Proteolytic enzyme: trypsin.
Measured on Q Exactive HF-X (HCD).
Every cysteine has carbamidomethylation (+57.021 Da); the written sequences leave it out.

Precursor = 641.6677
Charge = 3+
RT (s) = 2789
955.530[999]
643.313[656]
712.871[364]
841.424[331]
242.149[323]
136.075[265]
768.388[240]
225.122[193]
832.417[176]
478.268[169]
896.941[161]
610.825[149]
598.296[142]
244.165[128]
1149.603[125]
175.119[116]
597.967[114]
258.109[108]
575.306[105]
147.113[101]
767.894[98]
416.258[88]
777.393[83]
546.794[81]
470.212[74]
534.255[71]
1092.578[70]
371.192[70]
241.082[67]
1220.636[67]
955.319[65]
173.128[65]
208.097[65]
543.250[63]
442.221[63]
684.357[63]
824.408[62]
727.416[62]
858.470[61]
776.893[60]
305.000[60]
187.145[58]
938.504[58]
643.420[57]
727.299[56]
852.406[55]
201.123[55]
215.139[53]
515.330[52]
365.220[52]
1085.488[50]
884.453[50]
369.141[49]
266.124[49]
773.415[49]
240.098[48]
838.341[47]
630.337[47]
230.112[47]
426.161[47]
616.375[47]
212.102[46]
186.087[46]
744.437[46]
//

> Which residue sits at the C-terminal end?
R (arginine).

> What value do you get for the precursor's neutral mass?
Multiplying (m/z − 1.00728) by 3 gives a neutral mass of 1921.981 Da.

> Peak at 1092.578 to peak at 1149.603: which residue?
A residue mass of 57.021, that of glycine (G), matches the observed gap of 57.025.

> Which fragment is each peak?
175.12: y1
416.26: y3
515.33: y4
616.38: y5
744.44: y6
858.47: y7
955.53: y8
478.27: y8++
1092.58: y9
546.79: y9++
1149.60: y10
575.31: y10++
1220.64: y11
610.83: y11++
684.36: y12++
712.87: y13++
776.89: y14++
841.42: y15++
242.15: b2
371.19: b3
727.42: y6-NH3
938.50: y8-NH3
767.89: y14-H2O++
768.39: y14-NH3++
832.42: y15-H2O++
896.94: y16-NH3++
225.12: b2-NH3
173.13: int TV-CO
186.09: int QG
201.12: int TV
212.10: int PN
230.11: int QT
240.10: int QE-H2O
258.11: int QE
266.12: int AGH
777.39: y14++ M+1

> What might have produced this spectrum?
IQEQGFAGHPNQTVQLR, probability 0.99

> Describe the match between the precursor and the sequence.
m/z (calc) = 641.6659; error = +2.8 ppm.

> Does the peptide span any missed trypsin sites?
Missed sites: 0.

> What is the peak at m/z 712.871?
The ion at m/z 712.871 is y13++, corresponding to the last 13 residues (GFAGHPNQTVQLR), charge 2+.